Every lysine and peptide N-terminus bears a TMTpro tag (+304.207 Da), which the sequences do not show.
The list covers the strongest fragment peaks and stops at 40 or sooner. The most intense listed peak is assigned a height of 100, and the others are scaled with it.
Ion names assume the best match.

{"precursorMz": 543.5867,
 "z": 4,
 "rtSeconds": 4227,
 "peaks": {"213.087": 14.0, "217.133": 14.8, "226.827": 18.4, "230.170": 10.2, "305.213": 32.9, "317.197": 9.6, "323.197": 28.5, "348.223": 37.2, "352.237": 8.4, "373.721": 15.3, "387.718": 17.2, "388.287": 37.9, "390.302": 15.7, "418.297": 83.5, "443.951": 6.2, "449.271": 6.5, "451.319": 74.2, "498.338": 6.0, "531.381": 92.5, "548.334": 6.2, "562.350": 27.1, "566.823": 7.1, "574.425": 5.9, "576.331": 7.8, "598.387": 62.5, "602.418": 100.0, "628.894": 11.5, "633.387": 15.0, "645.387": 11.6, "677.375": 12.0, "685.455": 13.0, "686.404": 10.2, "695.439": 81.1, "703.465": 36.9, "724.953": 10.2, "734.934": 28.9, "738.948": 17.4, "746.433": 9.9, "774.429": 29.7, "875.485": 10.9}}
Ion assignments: [(602.418, "b3"), (531.381, "b2"), (418.297, "b1"), (695.439, "y3"), (451.319, "y1"), (598.387, "y2"), (348.223, "y3++"), (703.465, "b4"), (305.213, "intact tag"), (774.429, "internal PDKE"), (734.934, "y7++"), (562.350, "internal KE"), (738.948, "b8++"), (390.302, "a1"), (213.087, "internal PD"), (685.455, "b4-H2O"), (677.375, "internal DKE"), (645.387, "internal PDK"), (628.894, "y5++"), (686.404, "y6++"), (746.433, "internal TPDK"), (548.334, "internal DK"), (574.425, "a3")]
Ranked matches:
1. LIATPDKEPFK, probability 0.99
PTMs: only the fixed ones | Chemical formula: C83[13C]21H170N16[15N]6O26 | Share of listed intensity explained: 78% | Bonds covered: 9 of 10 | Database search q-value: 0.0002 | Protein's organism: Bdellovibrio bacteriovorus | Precursor neutral mass: 2170.318 Da

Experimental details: The sample originates from Bdellovibrio bacteriovorus HD100. Recorded for this sample: strain: HD100 and K-12 MG1655; material: cell pellet; genotype: wild type; medium: Ca/HEPES buffer. Proteins were digested with trypsin. Note that the instrument was Orbitrap Fusion Lumos.